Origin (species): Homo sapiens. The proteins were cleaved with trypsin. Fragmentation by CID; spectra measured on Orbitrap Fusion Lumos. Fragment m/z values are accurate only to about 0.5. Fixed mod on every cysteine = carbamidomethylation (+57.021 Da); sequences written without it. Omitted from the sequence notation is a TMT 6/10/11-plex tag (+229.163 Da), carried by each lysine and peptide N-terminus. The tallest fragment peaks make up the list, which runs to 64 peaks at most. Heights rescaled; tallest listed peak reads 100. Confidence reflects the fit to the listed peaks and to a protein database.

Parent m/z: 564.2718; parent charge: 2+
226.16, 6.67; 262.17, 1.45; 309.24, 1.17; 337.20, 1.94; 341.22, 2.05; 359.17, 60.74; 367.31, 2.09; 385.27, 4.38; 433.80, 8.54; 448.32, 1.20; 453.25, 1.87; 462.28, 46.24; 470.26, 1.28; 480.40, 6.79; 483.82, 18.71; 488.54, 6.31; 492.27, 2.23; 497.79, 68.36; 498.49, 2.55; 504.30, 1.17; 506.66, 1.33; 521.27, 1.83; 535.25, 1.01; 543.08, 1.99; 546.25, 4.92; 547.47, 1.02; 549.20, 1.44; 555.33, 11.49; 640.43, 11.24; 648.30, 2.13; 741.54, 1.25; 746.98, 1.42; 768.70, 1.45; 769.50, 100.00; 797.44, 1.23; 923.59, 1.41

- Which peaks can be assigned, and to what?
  {"y3": 262.17, "y4-H2O": 341.22, "y4": 359.17, "b1": 367.31, "b4^2": 385.27, "b5^2": 433.80, "b2-H2O or b6^2": 462.28, "b2": 480.40, "b7^2": 497.79, "precursor-H2O^2": 555.33, "b3": 640.43, "y6": 648.30, "b4": 769.50}

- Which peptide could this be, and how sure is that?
  HLCEPGAD (prob. 99%)

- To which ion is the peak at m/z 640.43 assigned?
  m/z 640.43 is due to b3, that is, the first 3 residues (HLC), charge 1+.